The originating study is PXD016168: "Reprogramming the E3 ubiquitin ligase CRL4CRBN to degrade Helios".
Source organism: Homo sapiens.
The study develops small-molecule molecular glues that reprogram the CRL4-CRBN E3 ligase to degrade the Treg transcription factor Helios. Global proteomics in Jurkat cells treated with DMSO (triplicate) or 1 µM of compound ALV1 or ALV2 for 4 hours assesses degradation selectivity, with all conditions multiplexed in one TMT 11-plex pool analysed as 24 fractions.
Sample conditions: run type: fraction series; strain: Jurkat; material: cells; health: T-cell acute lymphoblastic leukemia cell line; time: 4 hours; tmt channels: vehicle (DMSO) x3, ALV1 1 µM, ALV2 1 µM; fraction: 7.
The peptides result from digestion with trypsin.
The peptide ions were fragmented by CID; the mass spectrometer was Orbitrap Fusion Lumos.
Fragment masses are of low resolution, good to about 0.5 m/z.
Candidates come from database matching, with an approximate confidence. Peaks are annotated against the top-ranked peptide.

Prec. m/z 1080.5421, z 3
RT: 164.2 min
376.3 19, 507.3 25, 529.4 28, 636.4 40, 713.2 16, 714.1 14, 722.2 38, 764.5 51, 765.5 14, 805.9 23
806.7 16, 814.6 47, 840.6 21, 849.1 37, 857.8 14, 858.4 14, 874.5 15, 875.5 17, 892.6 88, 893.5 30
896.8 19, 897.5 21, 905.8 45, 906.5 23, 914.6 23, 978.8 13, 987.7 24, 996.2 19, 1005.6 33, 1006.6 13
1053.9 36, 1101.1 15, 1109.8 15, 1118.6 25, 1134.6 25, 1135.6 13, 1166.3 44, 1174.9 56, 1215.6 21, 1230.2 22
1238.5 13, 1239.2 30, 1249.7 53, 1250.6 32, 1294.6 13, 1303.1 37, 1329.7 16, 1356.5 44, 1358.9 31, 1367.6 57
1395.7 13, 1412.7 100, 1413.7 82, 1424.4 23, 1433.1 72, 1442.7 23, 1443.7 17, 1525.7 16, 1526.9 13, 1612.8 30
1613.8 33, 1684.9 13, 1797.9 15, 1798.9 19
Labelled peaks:
ion	m/z
y1 +K(+229.16)	376.3
y2 +M	507.3
y3 +E	636.4
y4 +Q	764.5
y5 +Q	892.6
y6 +I	1005.6
y7 +E	1134.6
y8 +D	1249.7
y9 +Y	1412.7
y10 +I	1525.7
y11 +S	1612.8
y13 +NA	1797.9
y21(2+)	1356.5
b3 +NGK(+229.16)	529.4
b9	1215.6
b10 +N	1329.7
b11 +I	1442.7
b11(2+)	722.2
b13(2+) +NA	814.6
b15(2+) +SI	914.6
b16(2+) +Y	996.2
b17(2+) +D	1053.9
b19(2+) +EI	1174.9
b20(2+) +Q	1238.5
b21(2+) +Q	1303.1
b22(2+) +E	1367.6
b23(2+) +M	1433.1
y5-18	874.5
y5-17	875.5
y9-17	1395.7
b14-18(2+)	849.1
y4 13C	765.5
y5 13C	893.5
y6 13C	1006.6
y7 13C	1135.6
y8 13C	1250.6
y9 13C	1413.7
b11 13C	1443.7
y10 13C	1526.9
y11 13C	1613.8
y13 13C	1798.9
Best hit: NGK(+229.16)PENNTMNINASIYDEIQQEMK(+229.16) (99%)
Modifications: a TMT 6/10/11-plex tag on K3 and a TMT 6/10/11-plex tag on K24 | Calculated monoisotopic mass: 3238.6004 Da | Explained intensity: 74% | Species: Homo sapiens | Precursor neutral mass: 3238.604 Da